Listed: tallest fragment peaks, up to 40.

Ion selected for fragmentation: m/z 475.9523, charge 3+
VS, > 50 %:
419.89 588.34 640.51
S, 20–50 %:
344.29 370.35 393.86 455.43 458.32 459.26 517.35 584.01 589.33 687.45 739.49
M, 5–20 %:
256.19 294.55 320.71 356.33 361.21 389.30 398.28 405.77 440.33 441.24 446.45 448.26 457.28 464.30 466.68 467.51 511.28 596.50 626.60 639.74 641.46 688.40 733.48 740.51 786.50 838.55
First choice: RQILEVVAQELK (0.99)
Error: -0.0 ppm; Share of listed intensity explained: 83%; Bonds covered: 9 of 11; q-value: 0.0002; Observed mass: 1424.835 Da
Fragment assignments: 389.30 = y3, 517.35 = y4, 588.34 = y5, 687.45 = y6, 344.29 = y6²⁺, 786.50 = y7, 393.86 = y7²⁺, 458.32 = y8²⁺, 398.28 = b3, 511.28 = b4, 256.19 = b4²⁺, 320.71 = b5²⁺, 739.49 = b6, 838.55 = b7, 419.89 = b7²⁺, 455.43 = b8²⁺, 584.01 = b10²⁺, 640.51 = b11²⁺, 361.21 = b6-H2O²⁺, 446.45 = b8-H2O²⁺, 370.35 = b6²⁺ or a3, 589.33 = y5+i, 688.40 = y6+i, 740.51 = b6+i

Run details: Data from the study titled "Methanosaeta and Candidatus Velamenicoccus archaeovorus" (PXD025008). Differential ultracentrifugation (10 000 S and 100 S), protein extraction, SDS-PAGE with 10 slices per lane, in-gel trypsin digestion, C18 ZipTip cleanup, Easy-nLC II nano-HPLC with LTQ Orbitrap Velos MS/MS. Sample details: run type: fraction series; organism: Methanosaeta and Candidatus Velamenicoccus archaeovorus (enrichment culture); material: cells; medium: methanogenic medium with limonene as carbon source; extract: 10 000 S pellet (10kS cells); fraction: gel slice 04. Digest: trypsin. MS2 spectra: CID, acquired on LTQ Orbitrap Velos. Fragments were measured at unit resolution, so match them within 0.5 m/z.